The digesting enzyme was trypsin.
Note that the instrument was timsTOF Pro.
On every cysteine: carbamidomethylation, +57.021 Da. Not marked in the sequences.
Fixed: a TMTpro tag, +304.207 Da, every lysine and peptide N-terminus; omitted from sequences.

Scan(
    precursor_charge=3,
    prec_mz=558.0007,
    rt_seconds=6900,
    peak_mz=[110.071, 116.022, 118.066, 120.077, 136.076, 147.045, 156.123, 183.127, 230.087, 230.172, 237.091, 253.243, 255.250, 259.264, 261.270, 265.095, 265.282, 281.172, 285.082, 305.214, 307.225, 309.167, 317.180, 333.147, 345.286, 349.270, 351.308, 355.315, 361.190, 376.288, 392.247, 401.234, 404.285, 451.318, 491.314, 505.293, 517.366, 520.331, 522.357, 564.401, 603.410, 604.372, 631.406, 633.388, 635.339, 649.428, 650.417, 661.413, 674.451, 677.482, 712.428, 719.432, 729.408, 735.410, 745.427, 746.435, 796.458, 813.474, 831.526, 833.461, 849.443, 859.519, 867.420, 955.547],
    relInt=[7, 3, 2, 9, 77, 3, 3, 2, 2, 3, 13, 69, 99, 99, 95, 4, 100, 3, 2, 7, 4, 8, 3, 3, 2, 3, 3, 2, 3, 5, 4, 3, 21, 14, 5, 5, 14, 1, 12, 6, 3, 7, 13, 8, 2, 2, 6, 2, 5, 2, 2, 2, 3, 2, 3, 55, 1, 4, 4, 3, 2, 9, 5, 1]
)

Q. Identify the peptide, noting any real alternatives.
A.
- VLNDIYQAK | 99%

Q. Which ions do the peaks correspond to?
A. 136.076 [Y immonium], 305.214 [intact tag], 376.288 [a1], 404.285 [b1], 451.318 [y1], 517.366 [b2], 522.357 [y2], 603.410 [a3], 631.406 [b3], 633.388 [y3-NH3], 650.417 [y3], 729.408 [b4-NH3], 746.435 [b4], 796.458 [y4-NH3], 813.474 [y4], 831.526 [a5], 859.519 [b5]

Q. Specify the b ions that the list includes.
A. b1, b2, b3, b4 and b5.

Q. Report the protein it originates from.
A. Peroxisomal carnitine O-octanoyltransferase (H671_1g3423, A0A061IKE6), residues 568 to 576 (other genes whose proteins hold it: 2).